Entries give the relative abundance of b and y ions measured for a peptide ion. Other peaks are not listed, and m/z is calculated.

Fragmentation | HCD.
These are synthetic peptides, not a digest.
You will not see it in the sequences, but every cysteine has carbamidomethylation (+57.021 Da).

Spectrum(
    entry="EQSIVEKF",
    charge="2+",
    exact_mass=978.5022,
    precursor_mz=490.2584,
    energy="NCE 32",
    data=[
    (166.086, 460, "y1"),
    (258.108, 180, "b2"),
    (294.181, 999, "y2"),
    (318.192, 20, "y5²⁺"),
    (345.140, 70, "b3"),
    (407.719, 20, "b7²⁺"),
    (423.224, 519, "y3"),
    (458.225, 30, "b4"),
    (522.292, 909, "y4"),
    (635.376, 170, "y5"),
    (722.408, 599, "y6"),
    (850.467, 20, "y7")
]
)

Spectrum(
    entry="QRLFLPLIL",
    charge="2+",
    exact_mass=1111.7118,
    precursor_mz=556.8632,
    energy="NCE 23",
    data=[
    (132.102, 60, "y1"),
    (245.186, 320, "y2"),
    (329.705, 10, "b5²⁺"),
    (378.232, 519, "b6²⁺"),
    (434.774, 589, "b7²⁺"),
    (455.323, 210, "y4"),
    (491.316, 589, "b8²⁺"),
    (545.319, 30, "b4"),
    (568.407, 20, "y5"),
    (658.404, 350, "b5"),
    (868.540, 999, "b7"),
    (981.624, 100, "b8")
]
)

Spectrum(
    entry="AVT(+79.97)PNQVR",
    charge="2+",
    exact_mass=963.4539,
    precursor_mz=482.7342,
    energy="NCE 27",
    data=[
    (171.113, 210, "b2"),
    (175.119, 60, "y1"),
    (274.187, 40, "y2"),
    (307.174, 150, "y5²⁺"),
    (352.127, 300, "b3"),
    (397.681, 40, "y6²⁺"),
    (402.246, 50, "y3"),
    (447.216, 40, "y7²⁺"),
    (516.289, 100, "y4"),
    (613.342, 999, "y5"),
    (794.356, 160, "y6")
]
)

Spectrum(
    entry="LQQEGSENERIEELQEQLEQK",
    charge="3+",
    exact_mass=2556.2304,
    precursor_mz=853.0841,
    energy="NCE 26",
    data=[
    (147.113, 24, "y1"),
    (242.150, 588, "b2"),
    (275.171, 71, "y2"),
    (370.208, 129, "b3"),
    (404.214, 47, "y3"),
    (499.251, 71, "b4"),
    (508.275, 12, "y8²⁺"),
    (517.298, 35, "y4"),
    (586.271, 12, "b10²⁺"),
    (645.357, 47, "y5"),
    (707.334, 24, "b12²⁺"),
    (774.399, 71, "y6"),
    (828.397, 24, "b14²⁺"),
    (892.427, 24, "b15²⁺"),
    (893.453, 59, "y14²⁺"),
    (902.458, 82, "y7"),
    (956.948, 12, "b16²⁺"),
    (957.974, 71, "y15²⁺"),
    (1001.490, 94, "y16²⁺"),
    (1015.542, 47, "y8"),
    (1020.977, 35, "b17²⁺"),
    (1030.000, 505, "y17²⁺"),
    (1077.519, 24, "b18²⁺"),
    (1094.522, 411, "y18²⁺"),
    (1142.040, 47, "b19²⁺"),
    (1144.584, 35, "y9"),
    (1158.551, 999, "y19²⁺"),
    (1206.070, 35, "b20²⁺"),
    (1222.580, 24, "y20²⁺"),
    (1273.627, 24, "y10"),
    (1542.703, 12, "b13")
]
)

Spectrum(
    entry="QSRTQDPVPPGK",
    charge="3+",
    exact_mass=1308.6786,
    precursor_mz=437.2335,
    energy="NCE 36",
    data=[
    (147.113, 90, "y1"),
    (199.624, 50, "y4²⁺"),
    (204.134, 130, "y2"),
    (301.187, 579, "y3"),
    (358.670, 40, "b6²⁺"),
    (398.240, 999, "y4"),
    (473.247, 130, "b4"),
    (497.308, 10, "y5"),
    (594.361, 10, "y6"),
    (601.305, 50, "b5"),
    (716.332, 390, "b6"),
    (813.385, 40, "b7")
]
)

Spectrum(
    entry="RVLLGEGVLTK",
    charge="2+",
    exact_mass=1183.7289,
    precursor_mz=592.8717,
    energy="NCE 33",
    data=[
    (147.113, 749, "y1"),
    (248.160, 759, "y2"),
    (334.708, 40, "b6²⁺"),
    (361.245, 170, "y3"),
    (363.219, 80, "b7²⁺"),
    (482.345, 60, "b4"),
    (517.334, 70, "y5"),
    (519.819, 80, "b10²⁺"),
    (539.366, 70, "b5"),
    (668.409, 180, "b6"),
    (725.430, 809, "b7"),
    (824.499, 999, "b8"),
    (937.583, 579, "b9"),
    (1038.631, 220, "b10")
]
)

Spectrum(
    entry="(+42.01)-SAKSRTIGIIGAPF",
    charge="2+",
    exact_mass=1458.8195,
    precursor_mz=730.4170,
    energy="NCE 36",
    data=[
    (166.086, 10, "y1"),
    (263.139, 999, "y2"),
    (334.176, 30, "y3"),
    (422.238, 20, "b8²⁺"),
    (478.780, 30, "b9²⁺"),
    (563.833, 10, "b11²⁺"),
    (572.315, 10, "b5"),
    (673.363, 10, "b6"),
    (786.447, 10, "b7"),
    (843.468, 40, "b8"),
    (956.552, 90, "b9"),
    (1069.636, 30, "b10"),
    (1126.658, 90, "b11"),
    (1131.652, 10, "y11"),
    (1197.695, 260, "b12")
]
)

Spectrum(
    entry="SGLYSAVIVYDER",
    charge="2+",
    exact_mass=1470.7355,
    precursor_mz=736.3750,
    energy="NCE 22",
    data=[
    (175.119, 40, "y1"),
    (258.145, 340, "b3"),
    (304.162, 130, "y2"),
    (419.188, 90, "y3"),
    (421.208, 220, "b4"),
    (508.240, 170, "b5"),
    (579.277, 260, "b6"),
    (582.252, 300, "y4"),
    (607.806, 270, "y10²⁺"),
    (664.348, 80, "y11²⁺"),
    (678.346, 380, "b7"),
    (681.320, 410, "y5"),
    (791.430, 150, "b8"),
    (794.404, 999, "y6"),
    (890.498, 110, "b9"),
    (893.473, 829, "y7"),
    (964.510, 480, "y8"),
    (1051.542, 719, "y9"),
    (1214.605, 240, "y10")
]
)

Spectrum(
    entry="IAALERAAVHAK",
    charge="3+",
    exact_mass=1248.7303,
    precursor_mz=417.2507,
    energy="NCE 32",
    data=[
    (147.113, 140, "y1"),
    (185.128, 210, "b2"),
    (218.150, 370, "y2"),
    (256.166, 30, "b3"),
    (355.209, 140, "y3"),
    (376.730, 40, "y7²⁺"),
    (441.251, 40, "y8²⁺"),
    (454.277, 20, "y4"),
    (497.793, 110, "y9²⁺"),
    (498.292, 50, "b5"),
    (525.314, 30, "y5"),
    (533.312, 639, "y10²⁺"),
    (568.830, 999, "y11²⁺"),
    (596.352, 30, "y6"),
    (881.495, 20, "y8"),
    (895.536, 20, "b9"),
    (994.579, 20, "y9")
]
)

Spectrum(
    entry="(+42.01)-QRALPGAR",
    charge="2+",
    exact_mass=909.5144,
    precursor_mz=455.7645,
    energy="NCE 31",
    data=[
    (175.119, 999, "y1"),
    (327.178, 300, "b2"),
    (333.190, 70, "b6²⁺"),
    (370.730, 150, "y7²⁺"),
    (398.215, 70, "b3"),
    (400.230, 989, "y4"),
    (511.299, 829, "b4"),
    (513.314, 330, "y5"),
    (584.352, 769, "y6"),
    (665.373, 410, "b6"),
    (736.410, 460, "b7"),
    (740.453, 70, "y7")
]
)

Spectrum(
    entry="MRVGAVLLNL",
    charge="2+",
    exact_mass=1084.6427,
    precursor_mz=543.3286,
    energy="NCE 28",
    data=[
    (132.102, 70, "y1"),
    (246.145, 390, "y2"),
    (288.149, 20, "b2"),
    (307.676, 20, "b6²⁺"),
    (359.229, 70, "y3"),
    (364.218, 130, "b7²⁺"),
    (420.760, 80, "b8²⁺"),
    (472.313, 20, "y4"),
    (477.781, 20, "b9²⁺"),
    (515.276, 60, "b5"),
    (614.344, 460, "b6"),
    (699.440, 90, "y7"),
    (727.428, 999, "b7"),
    (840.512, 779, "b8"),
    (954.555, 180, "b9")
]
)

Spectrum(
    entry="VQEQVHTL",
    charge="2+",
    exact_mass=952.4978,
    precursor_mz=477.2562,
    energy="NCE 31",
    data=[
    (132.102, 350, "y1"),
    (228.134, 929, "b2"),
    (233.150, 210, "y2"),
    (357.177, 160, "b3"),
    (370.208, 999, "y3"),
    (411.709, 150, "b7²⁺"),
    (469.277, 240, "y4"),
    (597.336, 180, "y5"),
    (726.378, 889, "y6"),
    (854.437, 300, "y7")
]
)

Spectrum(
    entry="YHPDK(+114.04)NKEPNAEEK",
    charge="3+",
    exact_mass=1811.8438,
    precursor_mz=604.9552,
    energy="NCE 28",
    data=[
    (276.155, 30, "y2"),
    (301.130, 370, "b2"),
    (563.767, 40, "b8²⁺"),
    (650.828, 30, "y10²⁺"),
    (687.331, 70, "y6"),
    (708.342, 10, "y11²⁺"),
    (756.868, 999, "y12²⁺"),
    (769.355, 30, "b12²⁺"),
    (816.373, 20, "y7"),
    (833.876, 10, "b13²⁺")
]
)

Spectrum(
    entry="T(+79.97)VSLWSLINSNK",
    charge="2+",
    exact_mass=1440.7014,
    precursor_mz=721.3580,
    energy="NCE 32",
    data=[
    (147.113, 110, "y1"),
    (261.156, 130, "y2"),
    (281.090, 130, "b2"),
    (348.188, 160, "y3"),
    (368.122, 80, "b3"),
    (462.231, 400, "y4"),
    (575.315, 300, "y5"),
    (688.399, 160, "y6"),
    (775.431, 949, "y7"),
    (961.510, 999, "y8"),
    (1161.626, 350, "y10")
]
)